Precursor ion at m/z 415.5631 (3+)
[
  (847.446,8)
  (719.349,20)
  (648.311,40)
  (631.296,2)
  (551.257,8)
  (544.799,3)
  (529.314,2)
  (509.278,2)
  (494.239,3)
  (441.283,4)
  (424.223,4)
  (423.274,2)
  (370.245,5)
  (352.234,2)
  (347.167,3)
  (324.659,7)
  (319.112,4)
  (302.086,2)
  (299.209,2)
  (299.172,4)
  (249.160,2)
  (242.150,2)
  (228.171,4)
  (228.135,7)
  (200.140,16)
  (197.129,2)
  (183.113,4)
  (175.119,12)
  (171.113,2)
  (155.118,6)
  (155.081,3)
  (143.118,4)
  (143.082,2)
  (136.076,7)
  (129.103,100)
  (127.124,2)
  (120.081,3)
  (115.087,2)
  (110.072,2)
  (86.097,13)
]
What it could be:
* [+57.0215]-VAAVKAPGFGDR	fairly high, 85%
Mods: carbamidomethylation on the N-terminus; Monoisotopic mass: 1243.6673 Da; Explained intensity: 83%; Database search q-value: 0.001; Precursor neutral mass: 1243.667 Da; Order taken from the database: G10-D11
Peak identities: 115.087 is internal AA-CO, 120.081 is imm. F, 129.103 is a1+, 143.082 is internal AA, 143.118 is internal AV-CO, 155.081 is internal PG, 171.113 is internal AV, 175.119 is y1+, 200.140 is a2+, 228.135 is b2+, 228.171 is internal VK, 242.150 is internal AAV, 299.172 is b3+, 299.209 is internal AVK, 324.659 is y6++, 347.167 is y3+, 370.245 is internal AAVK, 424.223 is y8++, 494.239 is y4+, 509.278 is y10++, 544.799 is y11++, 551.257 is y5+, 648.311 is y6+, 719.349 is y7+, 847.446 is y8+

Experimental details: The proteins were cleaved with trypsin. Recorded with HCD fragmentation (instrument: Q Exactive).